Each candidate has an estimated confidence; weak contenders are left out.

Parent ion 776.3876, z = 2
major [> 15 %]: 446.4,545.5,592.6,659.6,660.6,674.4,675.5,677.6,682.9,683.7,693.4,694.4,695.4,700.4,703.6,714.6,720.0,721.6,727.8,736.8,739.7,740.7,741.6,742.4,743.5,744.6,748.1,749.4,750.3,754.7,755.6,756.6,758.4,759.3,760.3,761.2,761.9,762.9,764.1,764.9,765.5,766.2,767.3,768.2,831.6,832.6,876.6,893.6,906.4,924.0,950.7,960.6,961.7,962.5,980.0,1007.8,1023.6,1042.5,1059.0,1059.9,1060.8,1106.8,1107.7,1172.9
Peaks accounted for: 767.3 = precursor-H2O(2+), 960.6 = y10, 831.6 = y9, 961.7 = y10 iso1, 1106.8 = b11, 659.6 = y7, 446.4 = y4, 721.6 = b6, 893.6 = b8, 592.6 = b5, 950.7 = b9, 545.5 = y5, 1172.9 = y12
Peptide candidates: {"SYELVEGDGGVGTIR": 0.99}
Monoisotopic mass: 1550.7577 Da | Source protein: Bet v I/Major latex protein domain-containing protein (SELMODRAFT_18100, D8T4D4) | Protein positions: 26-40 | Taxon: Selaginella moellendorffii | Measured neutral mass: 1550.761 Da | Residues whose order the peaks leave open: S1-E3, L4-V5, G7-D8, G12-R15

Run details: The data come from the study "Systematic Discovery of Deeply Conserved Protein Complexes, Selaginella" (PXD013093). Taxon: Selaginella moellendorffii. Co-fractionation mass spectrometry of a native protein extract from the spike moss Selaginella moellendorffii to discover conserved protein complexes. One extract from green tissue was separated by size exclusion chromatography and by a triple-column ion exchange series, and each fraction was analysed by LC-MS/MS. Conditions of this sample: run type: fraction series; material: green tissue; extract: native protein extract, size exclusion chromatography; fraction: SEC fraction 20. Digest: trypsin. Instrument | Orbitrap Fusion Lumos. Fragments were measured at unit resolution, so match them within 0.5 m/z.